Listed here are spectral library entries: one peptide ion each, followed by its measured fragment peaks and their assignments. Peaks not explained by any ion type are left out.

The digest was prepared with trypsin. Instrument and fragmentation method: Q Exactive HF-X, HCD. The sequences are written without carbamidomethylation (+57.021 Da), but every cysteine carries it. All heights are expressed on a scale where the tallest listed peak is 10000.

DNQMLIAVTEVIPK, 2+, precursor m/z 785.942
(101.073,3516) Imm-Q / (129.104,1004) y(1)-H2O / (147.115,1483) y(1) / (226.158,1259) y(2)-H2O / (230.081,2739) b(2) /
(243.112,677) int. NQ / (244.169,10000) y(2) / (340.133,770) b(3)-H2O / (341.114,2330) b(3)-NH3 / (357.255,2100) y(3) /
(358.141,9595) b(3) / (373.195,605) int. QML / (456.325,709) y(4) / (472.155,1792) b(4)-NH3 / (489.183,4939) b(4) /
(585.247,1318) b(5)-NH3 / (585.371,884) y(5) / (602.269,2451) b(5) / (686.419,2030) y(6) / (715.355,754) b(6) /
(856.526,5933) y(8) / (969.613,5215) y(9) / (1082.697,3398) y(10) / (1213.746,1420) y(11)
Assignment confidence: 0.99